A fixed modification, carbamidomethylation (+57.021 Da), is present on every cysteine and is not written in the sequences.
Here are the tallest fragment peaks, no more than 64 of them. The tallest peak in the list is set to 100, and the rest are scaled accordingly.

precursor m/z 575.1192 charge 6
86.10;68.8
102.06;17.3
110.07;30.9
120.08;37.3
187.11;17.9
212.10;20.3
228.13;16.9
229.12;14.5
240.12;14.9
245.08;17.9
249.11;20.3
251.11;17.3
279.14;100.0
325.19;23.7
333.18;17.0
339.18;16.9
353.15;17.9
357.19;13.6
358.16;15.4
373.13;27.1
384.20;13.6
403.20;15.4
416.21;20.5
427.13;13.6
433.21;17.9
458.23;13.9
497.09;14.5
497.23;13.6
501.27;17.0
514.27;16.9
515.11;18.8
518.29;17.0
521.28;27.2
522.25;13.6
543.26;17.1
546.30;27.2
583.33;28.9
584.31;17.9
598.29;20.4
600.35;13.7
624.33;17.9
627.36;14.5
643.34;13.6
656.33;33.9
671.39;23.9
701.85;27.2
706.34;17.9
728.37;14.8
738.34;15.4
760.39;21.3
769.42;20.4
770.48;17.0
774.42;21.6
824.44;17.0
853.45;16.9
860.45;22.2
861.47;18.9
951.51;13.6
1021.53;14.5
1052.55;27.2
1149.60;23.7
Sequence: SYIEGYVPSQADVAVFEAVSSPPPADLCHALR 0.60 / something unlisted 0.40
Measured neutral mass: 3444.672 Da
Marked peaks:
86.10;68.8 L/I immonium
102.06;17.3 E immonium
110.07;30.9 none
120.08;37.3 none
187.11;17.9 none
212.10;20.3 none
228.13;16.9 none
229.12;14.5 none
240.12;14.9 none
245.08;17.9 none
249.11;20.3 none
251.11;17.3 b2
279.14;100.0 none
325.19;23.7 none
333.18;17.0 none
339.18;16.9 none
353.15;17.9 none
357.19;13.6 none
358.16;15.4 none
373.13;27.1 none
384.20;13.6 none
403.20;15.4 none
416.21;20.5 none
427.13;13.6 none
433.21;17.9 none
458.23;13.9 none
497.09;14.5 none
497.23;13.6 none
501.27;17.0 none
514.27;16.9 none
515.11;18.8 none
518.29;17.0 none
521.28;27.2 none
522.25;13.6 none
543.26;17.1 none
546.30;27.2 none
583.33;28.9 none
584.31;17.9 none
598.29;20.4 internal PSQADV
600.35;13.7 none
624.33;17.9 none
627.36;14.5 none
643.34;13.6 none
656.33;33.9 y5
671.39;23.9 none
701.85;27.2 y13-H2O++
706.34;17.9 none
728.37;14.8 none
738.34;15.4 none
760.39;21.3 y14++
769.42;20.4 y6
770.48;17.0 none
774.42;21.6 none
824.44;17.0 none
853.45;16.9 none
860.45;22.2 y16++
861.47;18.9 none
951.51;13.6 none
1021.53;14.5 none
1052.55;27.2 y9
1149.60;23.7 y10

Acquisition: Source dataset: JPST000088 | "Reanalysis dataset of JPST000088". The sample comes from Homo sapiens. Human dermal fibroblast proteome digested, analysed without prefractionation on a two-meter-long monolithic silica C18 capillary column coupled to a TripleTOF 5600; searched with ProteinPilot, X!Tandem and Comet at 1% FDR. The peptides come from proteins digested with trypsin. Data were collected on TripleTOF 5600.